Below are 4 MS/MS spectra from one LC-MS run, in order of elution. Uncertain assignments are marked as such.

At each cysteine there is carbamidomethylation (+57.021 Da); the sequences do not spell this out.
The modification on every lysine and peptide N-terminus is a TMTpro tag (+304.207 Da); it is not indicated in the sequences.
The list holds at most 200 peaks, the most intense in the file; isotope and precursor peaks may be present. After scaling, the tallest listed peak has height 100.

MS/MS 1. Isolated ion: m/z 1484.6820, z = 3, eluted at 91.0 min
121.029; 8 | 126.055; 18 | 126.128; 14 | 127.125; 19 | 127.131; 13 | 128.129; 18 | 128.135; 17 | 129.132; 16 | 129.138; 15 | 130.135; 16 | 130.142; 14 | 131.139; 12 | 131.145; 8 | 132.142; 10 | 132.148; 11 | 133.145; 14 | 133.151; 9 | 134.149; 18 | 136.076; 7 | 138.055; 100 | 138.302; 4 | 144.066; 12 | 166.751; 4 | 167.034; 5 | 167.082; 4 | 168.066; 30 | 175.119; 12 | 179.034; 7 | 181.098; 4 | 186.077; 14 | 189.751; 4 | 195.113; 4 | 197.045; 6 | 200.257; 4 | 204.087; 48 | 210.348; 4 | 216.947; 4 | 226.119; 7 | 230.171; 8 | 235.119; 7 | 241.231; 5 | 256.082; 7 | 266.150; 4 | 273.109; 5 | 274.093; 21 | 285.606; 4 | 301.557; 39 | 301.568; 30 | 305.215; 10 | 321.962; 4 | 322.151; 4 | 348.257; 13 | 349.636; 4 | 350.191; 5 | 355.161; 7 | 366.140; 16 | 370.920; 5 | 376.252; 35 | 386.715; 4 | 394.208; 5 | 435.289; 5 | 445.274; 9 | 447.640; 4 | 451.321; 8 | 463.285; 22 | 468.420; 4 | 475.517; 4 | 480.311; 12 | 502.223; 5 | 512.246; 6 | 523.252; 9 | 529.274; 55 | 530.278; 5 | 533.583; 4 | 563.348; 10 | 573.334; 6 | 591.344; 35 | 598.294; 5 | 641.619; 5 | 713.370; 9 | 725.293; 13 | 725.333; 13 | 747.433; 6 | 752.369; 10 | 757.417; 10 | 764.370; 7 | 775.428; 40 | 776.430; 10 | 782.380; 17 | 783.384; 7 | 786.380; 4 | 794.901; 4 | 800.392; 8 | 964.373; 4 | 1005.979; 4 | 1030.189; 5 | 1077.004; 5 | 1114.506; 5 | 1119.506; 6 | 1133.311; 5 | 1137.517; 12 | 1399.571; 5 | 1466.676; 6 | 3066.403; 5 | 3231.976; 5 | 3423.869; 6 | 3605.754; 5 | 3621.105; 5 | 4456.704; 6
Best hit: ASQPSPPAQEAGYSTLAQSYTPDHPSELPEEPSS[Phospho]PQER via the M+2 peak
Probability correct: 0.85
Chemical formula: C182[13C]7H287N48[15N]2O72P | Monoisotopic mass: 4449.0247 Da | Cleavages seen: 6 of 37
Fragment annotation: 126.128 [reporter], 127.125 [reporter], 127.131 [reporter], 128.129 [reporter], 128.135 [reporter], 129.132 [reporter], 129.138 [reporter], 130.135 [reporter], 130.142 [reporter], 131.139 [reporter], 131.145 [reporter], 132.142 [reporter], 132.148 [reporter], 133.145 [reporter], 133.151 [reporter], 134.149 [reporter], 136.076 [immonium Y], 175.119 [y1], 266.150 [internal-PPA], 305.215 [intact tag], 322.151 [internal-HPS], 348.257 [a1], 355.161 [internal-PQE], 376.252 [b1], 394.208 [internal-PPAQ], 435.289 [a2], 445.274 [b2-18], 463.285 [b2], 512.246 [y4-17], 523.252 [internal-PPAQE], 529.274 [y4], 530.278 [y4 iso1], 563.348 [a3], 573.334 [b3-18], 591.344 [b3], 598.294 [y5-98], 747.433 [a5], 757.417 [b5-18], 775.428 [b5], 776.430 [b5 iso1], 782.380 [y7-98], 783.384 [y7-98 iso1], 1137.517 [y10-98], 1466.676 [y13-98]

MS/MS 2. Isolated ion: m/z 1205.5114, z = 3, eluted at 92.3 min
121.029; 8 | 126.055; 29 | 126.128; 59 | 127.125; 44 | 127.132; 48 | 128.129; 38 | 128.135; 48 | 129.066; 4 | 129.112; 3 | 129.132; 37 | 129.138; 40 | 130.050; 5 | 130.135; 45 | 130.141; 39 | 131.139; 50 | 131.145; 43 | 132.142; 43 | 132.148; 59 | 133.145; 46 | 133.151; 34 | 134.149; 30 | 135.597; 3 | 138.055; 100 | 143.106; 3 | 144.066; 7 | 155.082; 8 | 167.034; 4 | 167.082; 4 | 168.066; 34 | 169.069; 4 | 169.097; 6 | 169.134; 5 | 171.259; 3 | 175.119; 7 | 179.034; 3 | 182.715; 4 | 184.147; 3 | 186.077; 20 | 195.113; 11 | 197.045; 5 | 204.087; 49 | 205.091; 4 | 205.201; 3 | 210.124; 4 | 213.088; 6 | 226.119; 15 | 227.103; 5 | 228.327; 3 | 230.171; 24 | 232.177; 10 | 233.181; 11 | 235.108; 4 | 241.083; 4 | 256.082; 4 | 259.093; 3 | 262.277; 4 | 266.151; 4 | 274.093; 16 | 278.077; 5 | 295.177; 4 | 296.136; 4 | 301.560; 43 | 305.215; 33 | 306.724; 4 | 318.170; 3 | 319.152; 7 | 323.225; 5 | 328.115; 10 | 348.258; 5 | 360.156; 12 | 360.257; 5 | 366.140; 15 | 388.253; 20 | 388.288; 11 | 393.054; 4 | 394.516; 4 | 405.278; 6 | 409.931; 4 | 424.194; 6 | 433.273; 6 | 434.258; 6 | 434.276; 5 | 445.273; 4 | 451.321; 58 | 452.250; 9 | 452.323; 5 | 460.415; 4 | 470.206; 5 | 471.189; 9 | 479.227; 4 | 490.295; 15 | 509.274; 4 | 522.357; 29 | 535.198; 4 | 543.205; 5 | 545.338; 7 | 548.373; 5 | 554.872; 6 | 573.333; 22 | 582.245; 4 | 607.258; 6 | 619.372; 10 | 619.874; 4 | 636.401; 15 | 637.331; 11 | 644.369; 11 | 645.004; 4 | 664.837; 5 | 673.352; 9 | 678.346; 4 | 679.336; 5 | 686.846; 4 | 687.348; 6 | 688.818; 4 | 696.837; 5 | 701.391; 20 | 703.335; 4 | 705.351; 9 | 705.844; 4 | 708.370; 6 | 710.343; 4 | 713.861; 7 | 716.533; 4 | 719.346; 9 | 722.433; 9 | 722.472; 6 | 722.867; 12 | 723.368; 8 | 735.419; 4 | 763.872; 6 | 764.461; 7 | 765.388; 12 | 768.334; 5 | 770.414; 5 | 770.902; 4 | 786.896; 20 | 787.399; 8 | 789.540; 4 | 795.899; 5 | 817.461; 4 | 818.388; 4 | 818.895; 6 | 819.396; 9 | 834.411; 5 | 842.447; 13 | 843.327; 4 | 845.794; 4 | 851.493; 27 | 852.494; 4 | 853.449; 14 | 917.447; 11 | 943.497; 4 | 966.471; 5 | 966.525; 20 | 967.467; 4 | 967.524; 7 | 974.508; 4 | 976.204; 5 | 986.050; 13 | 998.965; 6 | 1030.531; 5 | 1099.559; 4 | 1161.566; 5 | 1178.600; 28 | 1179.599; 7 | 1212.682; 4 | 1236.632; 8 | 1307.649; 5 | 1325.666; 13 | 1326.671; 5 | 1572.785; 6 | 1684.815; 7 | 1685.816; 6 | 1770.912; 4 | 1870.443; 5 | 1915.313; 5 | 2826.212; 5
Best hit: M[Oxidation]GQAGS[Phospho]TIS[Phospho]NS[Phospho]HAQPFDFPDDSQNAK
Probability correct: 0.30
Next best: M[Oxidation]GQAGS[Phospho]T[Phospho]ISNS[Phospho]HAQPFDFPDDSQNAK, 0.30; M[Oxidation]GQAGS[Phospho]T[Phospho]IS[Phospho]NSHAQPFDFPDDSQNAK, 0.25; M[Oxidation]GQAGST[Phospho]IS[Phospho]NS[Phospho]HAQPFDFPDDSQNAK, 0.10
The site of the modification is ambiguous.
Fragment annotation (top candidate): 126.128 [reporter], 127.125 [reporter], 127.132 [reporter], 128.129 [reporter], 128.135 [reporter], 129.132 [reporter], 129.138 [reporter], 130.135 [reporter], 130.141 [reporter], 131.139 [reporter], 131.145 [reporter], 132.142 [reporter], 132.148 [reporter], 133.145 [reporter], 133.151 [reporter], 134.149 [reporter], 305.215 [intact tag], 328.115 [internal-PDD], 360.156 [internal-PFD], 445.273 [b2-64], 451.321 [y1], 452.250 [b1], 452.323 [y1 iso1], 509.274 [b2], 522.357 [y2], 543.205 [internal-PDDSQ], 573.333 [b3-64], 619.372 [y3-17], 636.401 [y3], 637.331 [b3], 644.369 [b4-64], 701.391 [b5-64], 708.370 [b4], 764.461 [y4], 765.388 [b5], 834.411 [b6-98], 851.493 [y5], 852.494 [y5 iso1], 966.525 [y6], 967.524 [y6 iso1], 1161.566 [y8-17], 1178.600 [y8], 1179.599 [y8 iso1], 1307.649 [y9-18], 1325.666 [y9], 1326.671 [y9 iso1], 1684.815 [y12], 1685.816 [y12 iso1]

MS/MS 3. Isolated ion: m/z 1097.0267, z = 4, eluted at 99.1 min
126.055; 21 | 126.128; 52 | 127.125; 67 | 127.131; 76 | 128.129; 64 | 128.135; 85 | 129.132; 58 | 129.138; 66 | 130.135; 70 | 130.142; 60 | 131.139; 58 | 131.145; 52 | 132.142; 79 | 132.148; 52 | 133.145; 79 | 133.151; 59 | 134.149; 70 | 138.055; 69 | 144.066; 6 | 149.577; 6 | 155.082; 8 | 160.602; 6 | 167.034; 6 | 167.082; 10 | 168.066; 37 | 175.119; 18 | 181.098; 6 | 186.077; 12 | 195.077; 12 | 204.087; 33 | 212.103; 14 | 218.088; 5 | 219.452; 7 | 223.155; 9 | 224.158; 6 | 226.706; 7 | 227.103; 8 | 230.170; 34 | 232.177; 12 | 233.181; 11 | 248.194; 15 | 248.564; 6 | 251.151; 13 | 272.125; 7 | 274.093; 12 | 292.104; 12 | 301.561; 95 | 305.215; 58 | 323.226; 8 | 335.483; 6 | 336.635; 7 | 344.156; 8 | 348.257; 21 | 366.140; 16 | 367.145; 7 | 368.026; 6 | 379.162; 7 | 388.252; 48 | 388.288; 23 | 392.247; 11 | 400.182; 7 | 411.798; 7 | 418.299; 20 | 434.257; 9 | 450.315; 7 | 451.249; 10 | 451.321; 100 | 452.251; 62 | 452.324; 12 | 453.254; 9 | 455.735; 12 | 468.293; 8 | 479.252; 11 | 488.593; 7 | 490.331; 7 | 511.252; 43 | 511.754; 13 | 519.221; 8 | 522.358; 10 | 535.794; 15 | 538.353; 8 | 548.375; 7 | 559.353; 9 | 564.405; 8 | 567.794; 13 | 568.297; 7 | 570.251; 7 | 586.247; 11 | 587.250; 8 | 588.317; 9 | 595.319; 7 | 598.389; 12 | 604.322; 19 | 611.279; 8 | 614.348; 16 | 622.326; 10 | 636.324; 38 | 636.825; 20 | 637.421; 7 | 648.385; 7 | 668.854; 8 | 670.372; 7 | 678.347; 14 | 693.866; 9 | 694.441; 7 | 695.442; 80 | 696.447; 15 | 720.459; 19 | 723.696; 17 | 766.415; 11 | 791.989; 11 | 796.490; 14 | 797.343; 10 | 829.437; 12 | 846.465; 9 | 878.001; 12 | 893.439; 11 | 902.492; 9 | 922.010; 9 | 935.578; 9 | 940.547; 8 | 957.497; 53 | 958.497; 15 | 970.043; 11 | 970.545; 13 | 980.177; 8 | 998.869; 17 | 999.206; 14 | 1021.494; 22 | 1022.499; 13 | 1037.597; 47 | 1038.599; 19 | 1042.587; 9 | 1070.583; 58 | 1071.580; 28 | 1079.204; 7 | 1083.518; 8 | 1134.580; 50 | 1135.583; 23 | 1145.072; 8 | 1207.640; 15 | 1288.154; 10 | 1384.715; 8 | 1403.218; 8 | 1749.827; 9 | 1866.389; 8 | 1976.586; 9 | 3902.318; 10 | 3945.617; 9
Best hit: M[Oxidation]PETNQLHLPNPSSQADS[Phospho]PSSEKS[Phospho]PGSTPFK via the M+1 peak
Probability correct: 0.50
Next best: M[Oxidation]PETNQLHLPNPS[Phospho]SQADSPSSEKS[Phospho]PGSTPFK via the M+1 peak, 0.10; M[Oxidation]PETNQLHLPNPSS[Phospho]QADSPSSEKS[Phospho]PGSTPFK via the M+1 peak, 0.10; M[Oxidation]PETNQLHLPNPSSQADS[Phospho]PSS[Phospho]EKSPGSTPFK via the M+1 peak, 0.10
The site of the modification is ambiguous.
Fragment annotation (top candidate): 126.128 [reporter], 127.125 [reporter], 127.131 [reporter], 128.129 [reporter], 128.135 [reporter], 129.132 [reporter], 129.138 [reporter], 130.135 [reporter], 130.142 [reporter], 131.139 [reporter], 131.145 [reporter], 132.142 [reporter], 132.148 [reporter], 133.145 [reporter], 133.151 [reporter], 134.149 [reporter], 272.125 [internal-PSS], 305.215 [intact tag], 344.156 [internal-TNQ], 400.182 [internal-PSSQ], 451.321 [y1], 452.251 [b1], 452.324 [y1 iso1], 453.254 [b1 iso1], 570.251 [internal-PETNQ], 586.247 [internal-PSSQAD], 587.250 [internal-PSSQAD iso1], 598.389 [y2], 611.279 [internal-PNPSSQ], 614.348 [b3-64], 636.324 [b8^2+], 636.825 [b8^2+ iso1], 678.347 [b3], 695.442 [y3], 696.447 [y3 iso1], 796.490 [y4], 829.437 [b5-64], 878.001 [y11-98^2+], 893.439 [b5], 940.547 [y6], 957.497 [b6-64], 958.497 [b6-64 iso1], 970.043 [y13-98^2+], 970.545 [y13-98^2+ iso1], 1021.494 [b6], 1022.499 [b6 iso1], 1037.597 [y7], 1038.599 [y7 iso1], 1070.583 [b7-64], 1071.580 [b7-64 iso1], 1134.580 [b7], 1135.583 [b7 iso1], 1207.640 [b8-64], 1384.715 [b9]

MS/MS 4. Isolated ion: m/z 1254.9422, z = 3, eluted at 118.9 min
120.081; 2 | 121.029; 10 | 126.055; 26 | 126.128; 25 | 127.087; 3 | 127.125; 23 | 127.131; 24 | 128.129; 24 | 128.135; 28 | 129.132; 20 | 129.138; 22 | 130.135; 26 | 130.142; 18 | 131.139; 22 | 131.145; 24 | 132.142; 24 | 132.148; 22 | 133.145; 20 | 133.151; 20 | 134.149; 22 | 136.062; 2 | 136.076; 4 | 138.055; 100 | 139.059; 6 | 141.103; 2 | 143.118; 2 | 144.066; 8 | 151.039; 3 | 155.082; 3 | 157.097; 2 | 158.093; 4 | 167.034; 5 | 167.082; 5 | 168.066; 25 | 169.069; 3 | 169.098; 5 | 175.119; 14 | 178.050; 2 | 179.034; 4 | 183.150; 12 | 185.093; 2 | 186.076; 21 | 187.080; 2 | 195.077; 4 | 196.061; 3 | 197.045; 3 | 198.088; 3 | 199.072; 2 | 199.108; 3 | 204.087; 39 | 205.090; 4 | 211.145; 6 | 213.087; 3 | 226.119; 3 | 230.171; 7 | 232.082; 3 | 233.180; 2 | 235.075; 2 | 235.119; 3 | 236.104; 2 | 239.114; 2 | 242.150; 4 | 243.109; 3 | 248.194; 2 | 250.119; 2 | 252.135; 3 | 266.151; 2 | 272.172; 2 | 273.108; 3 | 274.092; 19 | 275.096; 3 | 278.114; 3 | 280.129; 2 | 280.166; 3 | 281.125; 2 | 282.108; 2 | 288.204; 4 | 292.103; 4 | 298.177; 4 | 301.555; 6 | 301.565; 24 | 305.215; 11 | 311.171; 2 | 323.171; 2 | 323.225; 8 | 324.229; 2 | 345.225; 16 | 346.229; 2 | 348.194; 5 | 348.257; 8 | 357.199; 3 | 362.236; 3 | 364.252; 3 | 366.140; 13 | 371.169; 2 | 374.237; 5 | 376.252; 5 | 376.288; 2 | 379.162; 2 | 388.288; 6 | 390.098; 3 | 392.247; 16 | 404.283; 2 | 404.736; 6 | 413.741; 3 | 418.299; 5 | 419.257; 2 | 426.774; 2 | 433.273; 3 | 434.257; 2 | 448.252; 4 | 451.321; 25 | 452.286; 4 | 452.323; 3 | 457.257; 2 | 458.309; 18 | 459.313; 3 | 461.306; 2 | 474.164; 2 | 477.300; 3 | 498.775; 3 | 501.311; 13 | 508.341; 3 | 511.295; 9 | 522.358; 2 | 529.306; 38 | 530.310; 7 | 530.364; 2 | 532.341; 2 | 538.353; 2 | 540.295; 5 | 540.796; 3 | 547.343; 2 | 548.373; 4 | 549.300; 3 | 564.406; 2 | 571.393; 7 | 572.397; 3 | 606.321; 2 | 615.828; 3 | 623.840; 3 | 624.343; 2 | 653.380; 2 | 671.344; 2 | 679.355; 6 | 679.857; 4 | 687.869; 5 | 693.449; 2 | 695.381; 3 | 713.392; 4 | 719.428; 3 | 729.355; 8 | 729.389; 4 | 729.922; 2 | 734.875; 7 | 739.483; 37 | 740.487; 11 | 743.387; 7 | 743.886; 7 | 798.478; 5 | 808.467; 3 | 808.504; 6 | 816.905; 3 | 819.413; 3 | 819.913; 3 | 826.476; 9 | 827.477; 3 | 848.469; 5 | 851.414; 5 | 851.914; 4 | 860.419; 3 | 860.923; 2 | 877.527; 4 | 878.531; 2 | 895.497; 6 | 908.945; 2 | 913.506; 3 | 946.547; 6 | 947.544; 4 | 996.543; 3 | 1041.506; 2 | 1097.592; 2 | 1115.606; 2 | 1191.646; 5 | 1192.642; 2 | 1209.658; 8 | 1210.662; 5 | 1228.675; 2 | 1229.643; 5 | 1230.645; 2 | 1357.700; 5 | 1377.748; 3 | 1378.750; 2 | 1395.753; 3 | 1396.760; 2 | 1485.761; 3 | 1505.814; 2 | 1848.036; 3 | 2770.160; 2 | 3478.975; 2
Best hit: SHPSLSTTNQQM[Oxidation]S[Phospho]PIIQSVGSTSSS[Phospho]PALLGIR via the M+1 peak
Probability correct: 0.30
Next best: SHPSLSTTNQQM[Oxidation]SPIIQSVGSTSS[Phospho]S[Phospho]PALLGIR via the M+1 peak, 0.15; SHPSLSTTNQQM[Oxidation]SPIIQSVGSTS[Phospho]SS[Phospho]PALLGIR via the M+1 peak, 0.15; SHPSLSTTNQQM[Oxidation]SPIIQSVGS[Phospho]TSSS[Phospho]PALLGIR via the M+1 peak, 0.10
The site of the modification is ambiguous.
Fragment annotation (top candidate): 126.128 [reporter], 127.125 [reporter], 127.131 [reporter], 128.129 [reporter], 128.135 [reporter], 129.132 [reporter], 129.138 [reporter], 130.135 [reporter], 130.142 [reporter], 131.139 [reporter], 131.145 [reporter], 132.142 [reporter], 132.148 [reporter], 133.145 [reporter], 133.151 [reporter], 134.149 [reporter], 158.093 [y1-17], 175.119 [y1], 280.166 [internal-PSL-18], 288.204 [y2], 298.177 [internal-PSL], 305.215 [intact tag], 324.229 [internal-PII], 345.225 [y3], 346.229 [y3 iso1], 348.194 [b4-18^2+], 357.199 [b4^2+], 364.252 [a1], 371.169 [internal-NQQ], 392.247 [b1], 404.736 [b5-18^2+], 413.741 [b5^2+], 448.252 [b6-18^2+], 452.286 [internal-PIIQ], 457.257 [b6^2+], 458.309 [y4], 459.313 [y4 iso1], 498.775 [b7-18^2+], 501.311 [a2], 511.295 [b2-18], 529.306 [b2], 530.310 [b2 iso1], 549.300 [b8-18^2+], 571.393 [y5], 572.397 [y5 iso1], 606.321 [b9-18^2+], 679.355 [b10^2+], 679.857 [b10^2+ iso1], 695.381 [b4-18], 713.392 [b4], 734.875 [b11-17^2+], 739.483 [y7], 740.487 [y7 iso1], 743.387 [b11^2+], 743.886 [b11^2+ iso1], 798.478 [a5], 808.467 [b5-18], 808.504 [y8-98], 816.905 [b12^2+], 826.476 [b5], 827.477 [b5 iso1], 851.414 [b13-98^2+], 851.914 [b13-98^2+ iso1], 895.497 [b6-18], 913.506 [b6], 996.543 [b7-18], 1097.592 [b8-18], 1115.606 [b8], 1229.643 [b9], 1230.645 [b9 iso1], 1357.700 [b10], 1485.761 [b11]

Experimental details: Sample source (organism): Mus musculus. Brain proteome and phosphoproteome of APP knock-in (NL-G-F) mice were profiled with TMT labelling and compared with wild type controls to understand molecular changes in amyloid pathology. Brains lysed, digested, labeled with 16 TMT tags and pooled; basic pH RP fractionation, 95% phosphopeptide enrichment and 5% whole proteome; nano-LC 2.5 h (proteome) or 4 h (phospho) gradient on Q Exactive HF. Sample details: material: brain. The peptides come from proteins digested with trypsin. Precursors were fragmented using HCD; instrument: Q Exactive HF.